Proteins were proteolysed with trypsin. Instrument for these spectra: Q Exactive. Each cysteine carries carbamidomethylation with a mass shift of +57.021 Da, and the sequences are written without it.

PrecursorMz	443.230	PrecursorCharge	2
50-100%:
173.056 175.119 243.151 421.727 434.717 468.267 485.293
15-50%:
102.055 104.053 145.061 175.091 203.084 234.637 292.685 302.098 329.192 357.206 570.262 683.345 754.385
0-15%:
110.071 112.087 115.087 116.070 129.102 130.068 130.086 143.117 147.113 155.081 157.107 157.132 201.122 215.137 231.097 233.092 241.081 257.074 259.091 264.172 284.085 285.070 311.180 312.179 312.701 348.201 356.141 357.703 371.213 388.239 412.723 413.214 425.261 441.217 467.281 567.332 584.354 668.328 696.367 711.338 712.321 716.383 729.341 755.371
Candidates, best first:
1. (carb)-EEVPGRR [highly likely]
Mods: carbamylation on the N-terminus
Theoretical neutral mass: 884.4464 Da
Intensity explained: 64%
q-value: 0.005
Neutral mass: 884.445 Da
Order not shown by the fragments: G5-R6
Ions assigned: 175.119 (y1) | 388.239 (y3) | 485.293 (y4) | 243.151 (y4 2+) | 292.685 (y5 2+) | 357.206 (y6 2+) | 173.056 (b1) | 302.098 (b2) | 711.338 (b6) | 157.107 (y1-H2O) | 371.213 (y3-NH3) | 467.281 (y4-H2O) | 468.267 (y4-NH3) | 234.637 (y4-NH3 2+) | 567.332 (y5-NH3) | 348.201 (y6-H2O 2+) | 284.085 (b2-H2O) | 145.061 (a1) | 683.345 (a6) | 434.717 (p-NH3 2+) | 155.081 (internal PG) | 311.180 (internal PGR) | 102.055 (immonium E) | 112.087 (immonium R-NH3)